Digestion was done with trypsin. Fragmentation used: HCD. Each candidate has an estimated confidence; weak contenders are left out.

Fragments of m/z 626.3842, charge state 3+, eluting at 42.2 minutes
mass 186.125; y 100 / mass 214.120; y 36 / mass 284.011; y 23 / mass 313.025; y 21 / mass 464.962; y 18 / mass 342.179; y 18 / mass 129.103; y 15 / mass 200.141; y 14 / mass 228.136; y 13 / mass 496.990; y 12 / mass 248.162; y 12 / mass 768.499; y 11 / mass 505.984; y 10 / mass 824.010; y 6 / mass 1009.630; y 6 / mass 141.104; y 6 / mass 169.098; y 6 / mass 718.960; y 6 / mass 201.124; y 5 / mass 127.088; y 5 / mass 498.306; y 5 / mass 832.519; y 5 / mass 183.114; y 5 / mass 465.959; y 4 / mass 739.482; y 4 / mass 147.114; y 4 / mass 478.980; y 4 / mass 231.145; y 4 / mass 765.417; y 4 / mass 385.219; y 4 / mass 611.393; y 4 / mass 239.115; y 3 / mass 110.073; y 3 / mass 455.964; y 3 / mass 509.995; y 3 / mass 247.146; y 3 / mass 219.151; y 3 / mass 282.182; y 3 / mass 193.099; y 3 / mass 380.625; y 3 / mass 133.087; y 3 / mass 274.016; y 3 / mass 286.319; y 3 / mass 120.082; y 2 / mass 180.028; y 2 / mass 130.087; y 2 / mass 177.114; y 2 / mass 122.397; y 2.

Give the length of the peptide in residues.
17 residues.

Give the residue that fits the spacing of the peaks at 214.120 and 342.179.
Here the gap is 128.059, a match for glutamine (Q) with its residue mass of 128.059.

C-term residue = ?
Lysine [K].

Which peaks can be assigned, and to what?
immonium H = 110.073 | y1-H2O = 129.103 | y1-NH3 = 130.087 | y1 = 147.114 | internal SL-H2O = 183.114 | a2 = 186.125 | internal VQ-CO = 200.141 | internal SL = 201.124 | b2 = 214.120 | internal VQ = 228.136 | internal HT = 239.115 | y2 = 248.162 | b3 = 342.179 | y3 = 385.219 | y4 = 498.306 | y5 = 611.393 | y13++ = 718.960 | y6 = 739.482 | y14++ = 768.499 | y15-NH3++ = 824.010 | y15++ = 832.519 | y9 = 1009.630

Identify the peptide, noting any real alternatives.
NVQVSLVKNGVKILHTK
Match probability: 0.99
Alternatives: none found

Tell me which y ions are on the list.
y1, y2, y3, y4, y5, y6, y9, y13, y14 and y15.

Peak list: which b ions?
b2 and b3.

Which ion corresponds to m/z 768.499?
m/z 768.499 is identified as y14++, representing the last 14 residues (VSLVKNGVKILHTK), charge 2+.